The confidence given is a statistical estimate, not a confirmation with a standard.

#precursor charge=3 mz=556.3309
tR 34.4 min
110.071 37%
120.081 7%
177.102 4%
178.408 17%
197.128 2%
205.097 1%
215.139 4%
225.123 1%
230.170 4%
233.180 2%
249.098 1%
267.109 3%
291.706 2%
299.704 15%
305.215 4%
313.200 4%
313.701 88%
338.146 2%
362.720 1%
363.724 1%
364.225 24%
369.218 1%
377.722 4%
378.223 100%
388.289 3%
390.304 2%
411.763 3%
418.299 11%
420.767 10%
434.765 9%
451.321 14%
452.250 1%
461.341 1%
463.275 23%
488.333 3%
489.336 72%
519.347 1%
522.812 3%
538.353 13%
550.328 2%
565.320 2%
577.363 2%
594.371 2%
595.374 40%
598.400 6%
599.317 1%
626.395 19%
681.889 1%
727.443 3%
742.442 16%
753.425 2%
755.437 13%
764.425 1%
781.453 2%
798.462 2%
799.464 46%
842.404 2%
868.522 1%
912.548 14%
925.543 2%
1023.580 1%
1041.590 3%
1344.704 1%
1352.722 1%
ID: (tmtpro)-LAHEIGFGSK(tmtpro)
Estimated confidence: 0.99
PTMs: a TMTpro tag on the N-terminus and a TMTpro tag on K10
Calculated monoisotopic mass: 1665.9699 Da
Explained intensity: 83%
Taxon: Homo sapiens
Marked peaks: 451.32 y1, 538.35 y2, 595.37 y3, 742.44 y4, 799.46 y5, 912.55 y6, 1041.59 y7, 418.30 b1, 489.34 b2, 626.40 b3, 313.70 b3^2+, 755.44 b4, 378.22 b4^2+, 868.52 b5, 434.77 b5^2+, 925.54 b6, 463.28 b6^2+, 565.32 b8^2+, 577.36 y3-H2O, 362.72 y4-H2O^2+, 781.45 y5-H2O, 1023.58 y7-H2O, 369.22 b4-H2O^2+, 390.30 a1, 461.34 a2, 598.40 a3, 727.44 a4, 550.33 precursor-H2O^3+, 177.10 internal GF-CO, 205.10 internal GF, 249.10 internal HE-H2O, 267.11 internal HE, 338.15 internal AHE, 110.07 imm(H), 120.08 imm(F), 305.22 intact tag

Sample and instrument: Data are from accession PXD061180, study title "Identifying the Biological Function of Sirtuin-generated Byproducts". Taxon: Homo sapiens. Sample conditions: strain: HCT116; material: cell lysate; extract: soluble fraction after 48-58 °C heat gradient; multiplexed treatments: water control, O-acetyl-ADP-ribose, ADP-ribose, nicotinamide, NAD, AMP (1 mM each). The peptides result from digestion with trypsin. Instrument: Orbitrap Fusion Lumos, HCD.